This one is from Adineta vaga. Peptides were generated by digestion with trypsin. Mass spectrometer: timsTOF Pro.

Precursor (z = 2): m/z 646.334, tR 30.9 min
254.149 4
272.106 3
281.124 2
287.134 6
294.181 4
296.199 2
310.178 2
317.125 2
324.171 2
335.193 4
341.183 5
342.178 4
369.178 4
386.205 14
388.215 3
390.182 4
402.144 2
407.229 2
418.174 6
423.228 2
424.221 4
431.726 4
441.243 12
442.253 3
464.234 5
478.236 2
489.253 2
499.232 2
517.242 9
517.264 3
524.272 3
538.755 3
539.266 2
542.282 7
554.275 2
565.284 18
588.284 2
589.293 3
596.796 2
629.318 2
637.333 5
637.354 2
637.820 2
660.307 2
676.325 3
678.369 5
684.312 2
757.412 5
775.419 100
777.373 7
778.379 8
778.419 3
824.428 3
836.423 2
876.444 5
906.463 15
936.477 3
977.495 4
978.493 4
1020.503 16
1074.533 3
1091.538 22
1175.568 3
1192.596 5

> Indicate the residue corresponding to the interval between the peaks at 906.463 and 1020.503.
gap=114.040; residue=asparagine (N); residue mass=114.043

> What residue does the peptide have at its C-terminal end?
It is lysine (K).

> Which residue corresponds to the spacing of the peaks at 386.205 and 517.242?
They sit 131.037 apart, and that matches methionine (M) (residue mass 131.040).

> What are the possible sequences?
VTANMPLTETSK - 0.99

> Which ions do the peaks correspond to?
254.149 b3-H2O; 287.134 internal TAN; 335.193 y3; 369.178 b4-NH3; 386.205 b4; 388.215 y7 2+; 418.174 internal TANM; 464.234 y4; 489.253 a5; 499.232 b5-H2O; 517.242 b5; 542.282 internal PLTET; 565.284 y5; 588.284 y11-NH3 2+; 596.796 y11 2+; 629.318 internal PLTETS; 637.333 parent-H2O 2+; 637.820 parent-NH3 2+; 678.369 y6; 757.412 y7-H2O; 775.419 y7; 906.463 y8; 1020.503 y9; 1074.533 y10-NH3; 1091.538 y10; 1175.568 y11-NH3; 1192.596 y11

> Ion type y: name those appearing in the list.
y3, y4, y5, y6, y7, y8, y9, y10 and y11.